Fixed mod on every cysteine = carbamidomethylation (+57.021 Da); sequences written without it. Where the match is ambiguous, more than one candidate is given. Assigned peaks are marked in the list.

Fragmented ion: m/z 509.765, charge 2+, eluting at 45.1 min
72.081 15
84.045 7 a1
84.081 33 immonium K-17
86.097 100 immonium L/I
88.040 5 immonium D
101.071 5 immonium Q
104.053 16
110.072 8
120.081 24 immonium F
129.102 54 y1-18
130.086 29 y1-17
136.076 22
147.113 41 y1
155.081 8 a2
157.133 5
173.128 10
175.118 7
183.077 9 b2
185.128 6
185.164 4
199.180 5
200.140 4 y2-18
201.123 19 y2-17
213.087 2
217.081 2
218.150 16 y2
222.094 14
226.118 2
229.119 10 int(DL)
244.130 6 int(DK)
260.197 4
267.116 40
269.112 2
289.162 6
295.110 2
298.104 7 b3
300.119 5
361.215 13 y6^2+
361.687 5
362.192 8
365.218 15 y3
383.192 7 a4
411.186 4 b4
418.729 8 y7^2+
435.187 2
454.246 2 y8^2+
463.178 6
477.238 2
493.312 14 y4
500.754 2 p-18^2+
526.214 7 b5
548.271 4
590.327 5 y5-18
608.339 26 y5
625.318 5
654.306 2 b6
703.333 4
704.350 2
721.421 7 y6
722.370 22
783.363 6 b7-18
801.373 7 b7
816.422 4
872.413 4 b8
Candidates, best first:
  [Gln->pyro-Glu]-QADLDKFAK (0.99)
Modifications: cyclisation to pyroglutamate on the N-terminus
Calculated mass: 1017.5131 Da
Bonds covered: 8 of 8
Species: Nasonia vitripennis

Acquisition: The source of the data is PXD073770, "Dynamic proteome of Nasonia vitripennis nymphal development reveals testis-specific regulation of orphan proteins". This sample is of Nasonia vitripennis origin. Protease for the digest: trypsin. Measured on Q Exactive HF.